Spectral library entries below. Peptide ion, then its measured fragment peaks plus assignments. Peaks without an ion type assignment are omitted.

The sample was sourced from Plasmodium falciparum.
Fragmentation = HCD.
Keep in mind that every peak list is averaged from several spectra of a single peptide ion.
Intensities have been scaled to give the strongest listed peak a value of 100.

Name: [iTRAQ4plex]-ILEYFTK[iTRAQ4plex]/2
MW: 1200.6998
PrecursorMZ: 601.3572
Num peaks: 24
136.076 28 imm Y
145.109 56 whole tag
215.139 8 int(LE-CO)
230.199 18 a1
243.134 9 int(LE)
258.194 32 b1
291.215 100 y1
371.277 15 b2
374.252 5 y2-H2O
392.263 75 y2
472.325 8 a3
500.322 54 b3
539.333 72 y3
592.355 8 precursor-H2O++
635.391 9 a4
663.385 20 b4
684.388 4 y4-H2O
702.395 76 y4
782.458 3 a5
810.454 7 b5
813.428 12 y5-H2O
831.437 47 y5
926.506 4 y6-H2O
944.522 72 y6
Probability: 99%

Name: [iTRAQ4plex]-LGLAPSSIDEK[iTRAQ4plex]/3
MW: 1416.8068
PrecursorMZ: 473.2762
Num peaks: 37
145.109 24 whole tag
157.098 3 int(PS-CO)
167.082 7 int(PS-H2O)
169.098 1 int(AP)
173.129 16 int(SI-CO)
183.113 2 int(SI-H2O)
185.093 3 int(PS)
201.124 5 int(SI)
217.083 3 int(DE-CO)
229.119 3 int(ID)
230.199 6 a1
245.078 2 int(DE)
254.115 5 int(PSS-H2O)
258.194 8 b1
272.125 1 int(PSS)
274.189 1 y1-NH3
291.216 64 y1
315.216 9 b2
316.152 1 int(SID)
400.306 29 a3
402.249 24 y2-H2O
420.259 52 y2
428.301 56 b3
471.343 6 a4
499.339 100 b4
517.276 4 y3-H2O
518.261 2 y3-NH3
535.287 66 y3
648.372 7 y4
665.414 10 b6-H2O
683.425 4 b6
717.394 1 y5-H2O
735.399 5 y5
742.461 2 a7
752.446 13 b7-H2O
770.456 6 b7
822.437 4 y6
Probability: 99%

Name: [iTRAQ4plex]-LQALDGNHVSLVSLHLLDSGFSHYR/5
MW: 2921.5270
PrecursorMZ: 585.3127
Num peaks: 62
136.076 17 imm Y
145.108 15 whole tag
158.092 7 y1-NH3
175.119 23 y1
199.181 15 int(LL-CO)
223.155 11 int(LH-CO)
225.098 7 int(SH)
227.175 7 int(LL)
229.118 10 int(LD)
238.124 15 y3++
251.150 20 int(LH)
258.193 8 b1
281.640 13 y4++
320.172 7 y2-H2O
321.155 8 y2-NH3
338.182 54 y2
355.177 6 y5++
386.252 13 b2
427.201 18 y7++
444.555 9 y11+++
457.289 27 b3
475.240 50 y3
479.261 7 int(HLLD)
484.715 11 y8++
488.260 8 b8-H2O++
488.754 11 b8-NH3++
497.266 54 b8++
532.253 7 y9-H2O++
538.287 6 b9-NH3++
541.257 19 y9++
544.261 10 y4-H2O
546.799 25 b9++
562.273 100 y4
570.374 17 b4
576.988 15 b15+++
581.310 29 b10-H2O++
581.711 11 precursor-H2O^5
581.909 16 precursor-NH3^5
582.110 13 precursor-NH3^5 iso1
590.315 42 b10++
597.799 18 y10++
610.988 7 y16+++
614.683 8 b16+++
637.852 28 b11-H2O++
646.858 12 b11++
666.326 21 y11++
685.401 46 b5
690.720 8 b18+++
696.392 12 b12++
709.341 14 y5
730.903 35 b13-H2O++
739.909 12 b13++
742.423 9 b6
766.365 19 y6
787.445 13 b14-H2O++
815.922 10 y14++
828.471 8 a7
853.395 32 y7
856.465 48 b7
915.977 6 y16++
968.422 31 y8
1081.505 18 y9
Probability: 99%